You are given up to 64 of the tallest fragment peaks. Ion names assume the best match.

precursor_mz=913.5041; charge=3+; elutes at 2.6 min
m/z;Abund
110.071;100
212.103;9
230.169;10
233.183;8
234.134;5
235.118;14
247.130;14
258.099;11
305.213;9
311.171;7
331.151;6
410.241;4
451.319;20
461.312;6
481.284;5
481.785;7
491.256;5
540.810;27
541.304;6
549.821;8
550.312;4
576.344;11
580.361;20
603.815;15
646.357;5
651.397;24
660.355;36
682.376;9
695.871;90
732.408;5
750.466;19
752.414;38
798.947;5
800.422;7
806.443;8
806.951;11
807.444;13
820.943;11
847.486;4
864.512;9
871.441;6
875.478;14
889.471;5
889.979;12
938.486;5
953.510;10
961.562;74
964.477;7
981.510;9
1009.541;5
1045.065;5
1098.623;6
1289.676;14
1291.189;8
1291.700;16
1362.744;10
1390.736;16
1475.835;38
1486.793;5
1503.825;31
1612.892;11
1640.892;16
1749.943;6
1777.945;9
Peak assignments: y1 (451.319), y2 (580.361), y3 (651.397), y4 (750.466), y5 (864.512), y6 (961.562), y6(2+) (481.284), y7 (1098.623), y7(2+) (549.821), b1 (461.312), b2 (576.344), b5 (981.510), b5(2+) (491.256), b8(2+) (603.815), b9(2+) (660.355), b10 (1390.736), b10(2+) (695.871), b11 (1503.825), b11(2+) (752.414), b12 (1640.892), b12(2+) (820.943), b13 (1777.945), b13(2+) (889.471), y5-NH3 (847.486), y7-H2O(2+) (540.810), y7-NH3(2+) (541.304), y16-NH3(2+) (1009.541), b4-H2O (800.422), b5-NH3 (964.477), b11-NH3 (1486.793), a5 (953.510), a10 (1362.744), a11 (1475.835), a12 (1612.892), a13 (1749.943), int(PN) (212.103), int(HP) (235.118), int(PNV) (311.171), int(PGAIA) (410.241), Imm-H (110.071), intact tag (305.213)
Peptide matches:
1. [TMTpro]-RDQNYPGAIAIHHPNVAEK[TMTpro]: almost certain
Mods: a TMTpro tag on the N-terminus and a TMTpro tag on K19
Formula: C109[13C]14H194N32[15N]4O34
Intensity explained: 79%
Source protein: Protease 1 (P15636)
Location: 342-360
Taxon: Achromobacter lyticus
Precursor neutral mass: 2737.490 Da
Residues whose order the peaks leave open: Q3-Y5, P6-A8

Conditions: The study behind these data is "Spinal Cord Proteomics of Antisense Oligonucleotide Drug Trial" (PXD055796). Species of origin: Homo sapiens. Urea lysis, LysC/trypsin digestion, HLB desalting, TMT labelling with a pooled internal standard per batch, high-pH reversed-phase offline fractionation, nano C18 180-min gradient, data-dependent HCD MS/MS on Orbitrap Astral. Sample details: run type: fraction series; material: spinal cord tissue; extract: high-pH reversed-phase peptide fraction; fraction: 86. Digestion: trypsin. Instrument: Orbitrap Astral, HCD.